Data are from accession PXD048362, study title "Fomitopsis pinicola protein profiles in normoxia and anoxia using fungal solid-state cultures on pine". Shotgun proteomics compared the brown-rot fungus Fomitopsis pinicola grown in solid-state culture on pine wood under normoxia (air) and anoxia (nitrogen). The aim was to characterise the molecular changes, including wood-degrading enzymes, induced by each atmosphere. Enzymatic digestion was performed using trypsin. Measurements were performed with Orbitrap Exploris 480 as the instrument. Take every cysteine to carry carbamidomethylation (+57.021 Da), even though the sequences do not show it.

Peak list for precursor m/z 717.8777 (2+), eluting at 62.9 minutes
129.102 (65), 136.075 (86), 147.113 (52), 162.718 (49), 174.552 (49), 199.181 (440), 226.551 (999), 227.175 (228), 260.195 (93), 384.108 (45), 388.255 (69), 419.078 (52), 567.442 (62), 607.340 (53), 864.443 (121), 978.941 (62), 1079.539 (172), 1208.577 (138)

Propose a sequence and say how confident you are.
LLESQDDFVQLK
ID confidence: almost certain, 99%

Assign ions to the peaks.
- 199.181: a2
- 227.175: b2
- 1079.539: y9
- 1208.577: y10
- 864.443: y7
- 260.195: y2
- 388.255: y3
- 129.102: y1-H2O
- 147.113: y1